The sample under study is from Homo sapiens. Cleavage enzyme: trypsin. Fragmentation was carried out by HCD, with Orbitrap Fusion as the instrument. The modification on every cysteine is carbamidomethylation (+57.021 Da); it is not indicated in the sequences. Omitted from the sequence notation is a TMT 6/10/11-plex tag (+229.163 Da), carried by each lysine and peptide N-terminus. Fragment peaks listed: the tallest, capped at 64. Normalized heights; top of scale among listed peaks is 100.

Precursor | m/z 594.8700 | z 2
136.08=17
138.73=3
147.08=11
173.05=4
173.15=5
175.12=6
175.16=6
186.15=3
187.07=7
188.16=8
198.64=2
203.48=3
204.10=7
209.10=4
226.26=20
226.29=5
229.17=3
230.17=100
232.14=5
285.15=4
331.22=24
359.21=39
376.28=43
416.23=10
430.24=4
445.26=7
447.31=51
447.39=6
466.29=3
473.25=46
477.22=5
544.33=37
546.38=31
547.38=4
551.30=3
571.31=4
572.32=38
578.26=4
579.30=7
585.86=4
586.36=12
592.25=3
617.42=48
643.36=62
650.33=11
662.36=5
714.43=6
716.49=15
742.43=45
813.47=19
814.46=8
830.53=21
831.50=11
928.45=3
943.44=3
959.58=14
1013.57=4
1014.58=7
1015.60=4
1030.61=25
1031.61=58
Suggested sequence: ENVAVAK
Confidence: almost certain
Molecular formula: C47[13C]8H95N11[15N]2O15
Share of listed intensity explained: 66%
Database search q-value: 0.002
Precursor neutral mass: 1187.725 Da
Stretches of unproven order: none
Marked peaks: 230.17 is cleaved tag; 643.36 is b4; 447.31 is y2; 617.42 is y4; 473.25 is b2; 742.43 is b5; 376.28 is y1; 359.21 is b1; 572.32 is b3; 544.33 is a3; 546.38 is y3; 331.22 is a1; 830.53 is y6; 813.47 is b6; 716.49 is y5; 586.36 is prec-NH3++; 445.26 is a2; 714.43 is a5; 285.15 is NVA internal